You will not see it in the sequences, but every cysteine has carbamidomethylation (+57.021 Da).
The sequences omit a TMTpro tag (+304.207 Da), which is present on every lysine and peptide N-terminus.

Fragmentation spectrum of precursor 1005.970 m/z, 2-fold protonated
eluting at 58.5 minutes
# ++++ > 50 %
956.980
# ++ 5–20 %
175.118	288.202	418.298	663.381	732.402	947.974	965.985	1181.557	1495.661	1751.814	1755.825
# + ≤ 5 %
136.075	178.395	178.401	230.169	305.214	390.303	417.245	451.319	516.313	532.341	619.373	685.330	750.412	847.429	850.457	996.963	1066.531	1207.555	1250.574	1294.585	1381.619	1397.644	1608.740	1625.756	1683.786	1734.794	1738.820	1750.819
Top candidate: LNSSGSSEDS[+79.9663]FVEIR
Estimated confidence: 99%
Molecular formula: C75[13C]7H133N20[15N]2O34P
Theoretical neutral mass: 2009.9268 Da
Explained intensity: 72%
Protein match: Optineurin (OPTN, Q96CV9)
Position in protein: 168-182
Species: Homo sapiens
Measured neutral mass: 2009.925 Da
Order taken from the database: S4-S6, S7-E8
Peak annotations: y1+ (175.12), y2+ (288.20), y3+ (417.25), y4+ (516.31), y5+ (663.38), b1+ (418.30), b2+ (532.34), b3+ (619.37), b6+ (850.46), b8+ (1066.53), b9+ (1181.56), y6-H3PO4+ (732.40), y7-H3PO4+ (847.43), y11-H3PO4+ (1207.56), y12-H3PO4+ (1294.59), y13-H3PO4+ (1381.62), y14-H3PO4+ (1495.66), b10-H3PO4+ (1250.57), b11-H3PO4+ (1397.64), b13-H3PO4+ (1625.76), a1+ (390.30), precursor-H3PO4++ (956.98), precursor-H2O++ (996.96), tag ion (305.21)

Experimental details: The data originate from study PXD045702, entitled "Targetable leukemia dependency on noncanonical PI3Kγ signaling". Species of origin: Homo sapiens. Proteins were digested with trypsin. Instrument: Orbitrap Fusion Lumos; fragmentation: HCD.